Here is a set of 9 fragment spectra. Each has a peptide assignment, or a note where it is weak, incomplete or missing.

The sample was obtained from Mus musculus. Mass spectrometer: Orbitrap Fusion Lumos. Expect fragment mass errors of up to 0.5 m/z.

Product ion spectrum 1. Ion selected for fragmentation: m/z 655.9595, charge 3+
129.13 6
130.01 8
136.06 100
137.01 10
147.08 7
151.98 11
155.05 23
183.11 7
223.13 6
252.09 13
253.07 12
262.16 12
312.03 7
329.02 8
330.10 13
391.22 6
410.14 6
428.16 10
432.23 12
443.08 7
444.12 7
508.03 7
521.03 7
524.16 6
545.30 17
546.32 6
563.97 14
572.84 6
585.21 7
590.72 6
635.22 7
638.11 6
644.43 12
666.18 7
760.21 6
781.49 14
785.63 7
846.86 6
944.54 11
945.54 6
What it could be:
  S(+79.97)LS(+79.97)TSGESLYHVLGLDK [25%]
  S(+79.97)LSTS(+79.97)GESLYHVLGLDK [20%]
  S(+79.97)LST(+79.97)SGESLYHVLGLDK [15%]
  S(+79.97)LSTSGES(+79.97)LYHVLGLDK [10%]
The peaks do not settle the modification site.
Assignments, taking the likeliest candidate:
y1-H2O: 129.13
y1-NH3: 130.01
immonium Y: 136.06
y1: 147.08
b2-H3PO4: 183.11
y2: 262.16
y7++: 391.22
y4: 432.23
y5: 545.30
y5 isotope: 546.32
y10-H2O++: 563.97
y10++: 572.84
y6: 644.43
y7: 781.49
y8: 944.54
y8 isotope: 945.54

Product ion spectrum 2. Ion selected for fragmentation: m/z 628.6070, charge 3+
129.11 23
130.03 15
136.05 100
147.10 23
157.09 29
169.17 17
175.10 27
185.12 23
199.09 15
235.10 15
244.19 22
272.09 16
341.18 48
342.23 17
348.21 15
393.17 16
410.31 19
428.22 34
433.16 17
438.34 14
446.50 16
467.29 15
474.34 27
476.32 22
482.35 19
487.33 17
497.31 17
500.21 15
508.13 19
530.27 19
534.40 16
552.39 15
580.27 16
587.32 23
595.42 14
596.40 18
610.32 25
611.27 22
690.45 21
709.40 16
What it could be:
  SPSDLSPES(+79.97)PVLSS(+79.97)PPK [70%]
  SPSDLSPES(+79.97)PVLS(+79.97)SPPK [15%]
  SPSDLS(+79.97)PESPVLSS(+79.97)PPK [10%]
The peaks do not settle the modification site.
Assignments, taking the likeliest candidate:
y1-H2O: 129.11
y1: 147.10
a2: 157.09
b2: 185.12
y2: 244.19
b3: 272.09
y3: 341.18
y4-H3PO4: 410.31
y9-H3PO4++: 487.33
y5-H3PO4: 497.31
b5: 500.21
y4: 508.13
b6: 587.32
y6-H3PO4: 610.32
y7-H3PO4: 709.40

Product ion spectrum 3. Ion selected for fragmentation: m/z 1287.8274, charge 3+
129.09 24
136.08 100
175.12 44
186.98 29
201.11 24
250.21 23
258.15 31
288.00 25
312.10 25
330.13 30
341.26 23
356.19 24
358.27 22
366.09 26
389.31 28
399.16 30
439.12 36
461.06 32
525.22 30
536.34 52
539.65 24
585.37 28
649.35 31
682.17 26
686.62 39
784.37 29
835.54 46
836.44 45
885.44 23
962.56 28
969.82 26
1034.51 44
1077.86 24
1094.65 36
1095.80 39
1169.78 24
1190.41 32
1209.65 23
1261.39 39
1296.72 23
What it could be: no reliable match

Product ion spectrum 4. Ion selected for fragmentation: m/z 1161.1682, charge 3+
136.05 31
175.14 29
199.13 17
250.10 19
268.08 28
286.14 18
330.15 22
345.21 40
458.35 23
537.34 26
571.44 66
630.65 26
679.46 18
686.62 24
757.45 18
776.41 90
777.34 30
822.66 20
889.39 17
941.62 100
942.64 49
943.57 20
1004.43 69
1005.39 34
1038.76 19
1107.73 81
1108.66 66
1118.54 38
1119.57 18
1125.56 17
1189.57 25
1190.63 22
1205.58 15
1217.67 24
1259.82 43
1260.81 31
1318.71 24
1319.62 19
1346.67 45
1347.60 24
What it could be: unidentified

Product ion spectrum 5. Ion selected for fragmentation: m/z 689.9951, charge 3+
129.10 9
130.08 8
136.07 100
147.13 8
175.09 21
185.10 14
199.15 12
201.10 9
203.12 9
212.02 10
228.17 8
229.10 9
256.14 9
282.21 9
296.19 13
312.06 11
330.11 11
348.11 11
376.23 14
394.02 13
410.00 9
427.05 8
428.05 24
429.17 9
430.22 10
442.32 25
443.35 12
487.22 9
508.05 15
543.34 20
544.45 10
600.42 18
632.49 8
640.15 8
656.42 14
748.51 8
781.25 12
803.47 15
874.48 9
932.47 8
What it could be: no peptide assigned

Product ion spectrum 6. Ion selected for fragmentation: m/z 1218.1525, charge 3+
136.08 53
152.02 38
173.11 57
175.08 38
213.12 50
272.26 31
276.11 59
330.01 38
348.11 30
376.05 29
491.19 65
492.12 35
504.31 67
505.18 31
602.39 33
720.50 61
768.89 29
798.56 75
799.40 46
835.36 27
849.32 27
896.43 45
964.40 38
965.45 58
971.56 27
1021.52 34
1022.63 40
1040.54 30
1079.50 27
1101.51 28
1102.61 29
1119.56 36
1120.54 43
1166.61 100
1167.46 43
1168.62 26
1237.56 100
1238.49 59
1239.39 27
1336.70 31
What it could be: no peptide assigned

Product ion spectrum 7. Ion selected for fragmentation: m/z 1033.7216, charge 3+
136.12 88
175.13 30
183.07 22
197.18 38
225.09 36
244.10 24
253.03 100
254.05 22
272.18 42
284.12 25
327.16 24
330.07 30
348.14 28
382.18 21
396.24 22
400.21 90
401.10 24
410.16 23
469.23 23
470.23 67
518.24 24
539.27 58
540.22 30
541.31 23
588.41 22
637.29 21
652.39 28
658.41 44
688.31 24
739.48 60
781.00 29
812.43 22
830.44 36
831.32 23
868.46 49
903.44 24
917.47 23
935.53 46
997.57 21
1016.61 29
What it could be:
  DHFPIEEAEEEDTS(+79.97)S(+79.97)QEESIS(+79.97)PTPR [25%]
  DHFPIEEAEEEDT(+79.97)S(+79.97)SQEESIS(+79.97)PTPR [20%]
  DHFPIEEAEEEDT(+79.97)SS(+79.97)QEESIS(+79.97)PTPR [15%]
  DHFPIEEAEEEDTS(+79.97)SQEES(+79.97)IS(+79.97)PTPR [15%]
The peaks do not settle the modification site.
Assignments, taking the likeliest candidate:
y1: 175.13
a2: 225.09
b2: 253.03
y2: 272.18
b3-H2O: 382.18
b3: 400.21
b3 isotope: 401.10
a4: 469.23
y4: 470.23
y5-H3PO4: 539.27
y5: 637.29
y6-H3PO4: 652.39
b6 or y7-H3PO4: 739.48
y13-H3PO4++: 781.00
b7 or y8-H3PO4: 868.46
y9-H3PO4: 997.57
y16++: 1016.61

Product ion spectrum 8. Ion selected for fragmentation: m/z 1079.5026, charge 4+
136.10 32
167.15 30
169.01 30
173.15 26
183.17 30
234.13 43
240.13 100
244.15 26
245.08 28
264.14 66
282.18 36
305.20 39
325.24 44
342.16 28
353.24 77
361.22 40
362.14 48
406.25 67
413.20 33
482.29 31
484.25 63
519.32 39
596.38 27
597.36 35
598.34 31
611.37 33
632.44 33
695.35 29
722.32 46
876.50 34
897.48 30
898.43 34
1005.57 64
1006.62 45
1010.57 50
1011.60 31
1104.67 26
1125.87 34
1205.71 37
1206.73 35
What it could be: unknown

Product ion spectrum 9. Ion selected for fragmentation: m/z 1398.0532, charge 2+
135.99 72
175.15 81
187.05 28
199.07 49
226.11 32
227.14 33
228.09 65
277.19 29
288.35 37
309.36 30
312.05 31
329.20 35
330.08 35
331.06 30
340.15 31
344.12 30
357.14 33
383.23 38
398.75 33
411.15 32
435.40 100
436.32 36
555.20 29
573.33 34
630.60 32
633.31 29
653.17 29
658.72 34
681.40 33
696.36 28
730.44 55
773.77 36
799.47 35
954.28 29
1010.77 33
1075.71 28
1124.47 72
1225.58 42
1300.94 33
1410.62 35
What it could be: no confident match